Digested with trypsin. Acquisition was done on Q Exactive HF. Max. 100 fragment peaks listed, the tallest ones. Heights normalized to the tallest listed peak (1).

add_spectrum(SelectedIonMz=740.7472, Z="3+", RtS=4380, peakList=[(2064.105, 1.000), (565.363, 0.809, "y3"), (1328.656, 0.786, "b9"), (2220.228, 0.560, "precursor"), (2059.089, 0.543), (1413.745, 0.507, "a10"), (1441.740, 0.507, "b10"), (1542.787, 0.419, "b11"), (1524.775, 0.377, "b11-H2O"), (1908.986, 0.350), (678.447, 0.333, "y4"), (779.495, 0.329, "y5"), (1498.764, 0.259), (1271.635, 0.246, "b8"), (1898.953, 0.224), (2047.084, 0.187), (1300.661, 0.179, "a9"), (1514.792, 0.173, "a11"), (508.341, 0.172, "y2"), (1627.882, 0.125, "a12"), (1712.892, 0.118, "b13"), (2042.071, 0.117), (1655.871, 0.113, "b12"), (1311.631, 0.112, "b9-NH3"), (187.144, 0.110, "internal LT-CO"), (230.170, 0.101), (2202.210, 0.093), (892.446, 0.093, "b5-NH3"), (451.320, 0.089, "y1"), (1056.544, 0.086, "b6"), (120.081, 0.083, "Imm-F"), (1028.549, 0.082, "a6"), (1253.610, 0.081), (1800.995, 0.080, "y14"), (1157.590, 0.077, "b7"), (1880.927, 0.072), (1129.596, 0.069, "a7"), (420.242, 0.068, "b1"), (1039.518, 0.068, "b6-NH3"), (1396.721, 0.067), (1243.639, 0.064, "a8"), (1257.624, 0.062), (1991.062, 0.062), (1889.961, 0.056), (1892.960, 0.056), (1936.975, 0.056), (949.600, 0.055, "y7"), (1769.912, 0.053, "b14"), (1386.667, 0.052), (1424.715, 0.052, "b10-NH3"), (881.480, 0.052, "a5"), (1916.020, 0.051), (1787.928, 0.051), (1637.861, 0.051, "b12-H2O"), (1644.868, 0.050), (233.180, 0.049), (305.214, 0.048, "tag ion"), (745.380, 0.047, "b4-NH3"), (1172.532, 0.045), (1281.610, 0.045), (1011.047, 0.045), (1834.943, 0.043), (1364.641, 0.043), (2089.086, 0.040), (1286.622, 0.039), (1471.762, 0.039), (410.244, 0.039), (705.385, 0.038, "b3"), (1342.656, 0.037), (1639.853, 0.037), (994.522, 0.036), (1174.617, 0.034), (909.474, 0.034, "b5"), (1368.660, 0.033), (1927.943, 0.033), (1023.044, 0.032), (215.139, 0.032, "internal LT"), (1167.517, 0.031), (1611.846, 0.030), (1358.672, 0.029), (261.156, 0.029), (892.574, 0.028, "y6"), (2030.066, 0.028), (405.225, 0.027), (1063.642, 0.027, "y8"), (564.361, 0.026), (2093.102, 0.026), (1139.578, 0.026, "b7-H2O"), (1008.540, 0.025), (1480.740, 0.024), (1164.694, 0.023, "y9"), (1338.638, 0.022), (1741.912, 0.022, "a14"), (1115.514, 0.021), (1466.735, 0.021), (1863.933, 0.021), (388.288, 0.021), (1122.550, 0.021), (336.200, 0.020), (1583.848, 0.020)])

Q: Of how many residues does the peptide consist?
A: Its length is 15 residues.

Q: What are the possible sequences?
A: (+304.21)-DREGFFTNGLTLGGK(+304.21)
ID confidence: almost certain

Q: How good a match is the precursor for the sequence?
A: The theoretical m/z is 740.7471, which gives an error of +0.1 ppm.